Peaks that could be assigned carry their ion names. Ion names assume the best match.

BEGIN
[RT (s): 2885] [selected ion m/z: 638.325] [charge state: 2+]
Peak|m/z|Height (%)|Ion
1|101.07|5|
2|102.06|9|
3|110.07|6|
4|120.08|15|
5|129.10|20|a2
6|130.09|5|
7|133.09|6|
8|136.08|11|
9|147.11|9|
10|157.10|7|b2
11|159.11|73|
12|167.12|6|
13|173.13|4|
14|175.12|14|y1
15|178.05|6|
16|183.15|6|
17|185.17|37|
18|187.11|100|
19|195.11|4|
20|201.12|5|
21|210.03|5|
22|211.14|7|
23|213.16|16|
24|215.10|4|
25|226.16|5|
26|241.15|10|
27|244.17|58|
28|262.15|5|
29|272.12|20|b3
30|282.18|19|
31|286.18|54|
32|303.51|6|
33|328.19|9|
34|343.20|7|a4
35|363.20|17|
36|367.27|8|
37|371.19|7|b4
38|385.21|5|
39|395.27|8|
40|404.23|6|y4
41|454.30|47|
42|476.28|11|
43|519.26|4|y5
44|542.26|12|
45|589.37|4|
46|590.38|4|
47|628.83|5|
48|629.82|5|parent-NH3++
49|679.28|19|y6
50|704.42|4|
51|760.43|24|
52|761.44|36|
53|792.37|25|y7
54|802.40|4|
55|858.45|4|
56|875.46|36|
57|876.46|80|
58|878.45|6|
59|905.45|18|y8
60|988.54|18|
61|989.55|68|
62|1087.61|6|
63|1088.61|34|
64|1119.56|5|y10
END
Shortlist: {"GVDVLLC(cam)DTAGR": "highly likely, 90%"}
Modifications: carbamidomethylation on C7 | Molecular formula: C52H90N16O19S | Protein: Signal recognition particle receptor FtsY (ftsY, A0ABT6TJ27) | Neutral mass: 1274.635 Da | Order taken from the database: G1-V2, T9-G11

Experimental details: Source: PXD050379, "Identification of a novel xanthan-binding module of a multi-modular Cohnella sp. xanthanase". Organism of origin: Cohnella sp. Conditions of this sample: strain: 56 VKM B-36720; genome: JAZDQE000000000; material: culture supernatant (secretome); extract: in-gel tryptic digest. The digesting enzyme was trypsin. Setup: Q Exactive HF, HCD.